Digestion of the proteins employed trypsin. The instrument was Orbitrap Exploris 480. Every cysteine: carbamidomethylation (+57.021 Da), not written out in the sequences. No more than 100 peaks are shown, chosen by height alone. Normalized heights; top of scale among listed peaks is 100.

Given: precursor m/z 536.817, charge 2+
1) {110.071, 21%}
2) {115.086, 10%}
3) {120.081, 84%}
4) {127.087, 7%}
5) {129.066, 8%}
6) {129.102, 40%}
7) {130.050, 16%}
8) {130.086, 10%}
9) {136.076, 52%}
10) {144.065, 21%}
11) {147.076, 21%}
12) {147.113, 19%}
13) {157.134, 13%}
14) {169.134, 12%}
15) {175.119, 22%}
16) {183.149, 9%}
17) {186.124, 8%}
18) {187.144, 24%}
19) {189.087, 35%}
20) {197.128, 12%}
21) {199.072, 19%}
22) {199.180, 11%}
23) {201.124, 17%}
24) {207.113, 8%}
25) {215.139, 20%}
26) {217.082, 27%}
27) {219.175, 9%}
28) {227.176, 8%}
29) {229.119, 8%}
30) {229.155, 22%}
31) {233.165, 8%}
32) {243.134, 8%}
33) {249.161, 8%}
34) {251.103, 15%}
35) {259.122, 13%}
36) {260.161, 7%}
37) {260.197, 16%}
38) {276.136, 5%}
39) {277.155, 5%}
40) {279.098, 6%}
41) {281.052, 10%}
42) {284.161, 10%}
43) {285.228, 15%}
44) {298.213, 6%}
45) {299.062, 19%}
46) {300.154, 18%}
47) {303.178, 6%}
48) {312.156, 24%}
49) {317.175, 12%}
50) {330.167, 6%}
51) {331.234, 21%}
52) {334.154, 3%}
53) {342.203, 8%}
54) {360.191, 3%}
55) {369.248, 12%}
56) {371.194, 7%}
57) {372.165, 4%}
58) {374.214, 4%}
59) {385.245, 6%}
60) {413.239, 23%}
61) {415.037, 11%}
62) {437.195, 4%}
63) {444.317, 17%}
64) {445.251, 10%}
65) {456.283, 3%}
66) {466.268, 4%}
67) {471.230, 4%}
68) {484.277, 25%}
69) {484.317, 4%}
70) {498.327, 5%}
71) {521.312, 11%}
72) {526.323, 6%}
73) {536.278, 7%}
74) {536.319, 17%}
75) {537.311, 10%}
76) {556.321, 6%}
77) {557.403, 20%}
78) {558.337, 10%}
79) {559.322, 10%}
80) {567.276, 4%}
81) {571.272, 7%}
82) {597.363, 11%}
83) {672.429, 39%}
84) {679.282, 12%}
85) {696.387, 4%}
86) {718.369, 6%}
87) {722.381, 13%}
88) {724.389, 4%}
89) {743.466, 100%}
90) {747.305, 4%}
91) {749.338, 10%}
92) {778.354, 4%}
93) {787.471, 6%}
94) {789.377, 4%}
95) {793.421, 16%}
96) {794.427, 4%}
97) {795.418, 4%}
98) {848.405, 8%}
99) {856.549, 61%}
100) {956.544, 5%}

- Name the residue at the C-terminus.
  K, that is, lysine.

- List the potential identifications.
  DTLADILALK (confident, 99%)

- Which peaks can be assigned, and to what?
  129.102 (y1-H2O); 130.086 (y1-NH3); 147.113 (y1); 189.087 (a2); 199.072 (b2-H2O); 217.082 (b2); 260.197 (y2); 298.213 (int(ILA)); 300.154 (int(LAD)); 312.156 (b3-H2O); 330.167 (b3); 331.234 (y3); 342.203 (int(DIL)); 413.239 (int(LADI)); 444.317 (y4); 557.403 (y5); 672.429 (y6); 724.389 (b7-H2O); 743.466 (y7); 795.418 (b8-H2O); 856.549 (y8)

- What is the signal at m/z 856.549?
  m/z 856.549 is due to y8, that is, the last 8 residues (LADILALK), charge 1+.

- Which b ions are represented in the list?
  b2 and b3.

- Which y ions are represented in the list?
  y1, y2, y3, y4, y5, y6, y7 and y8.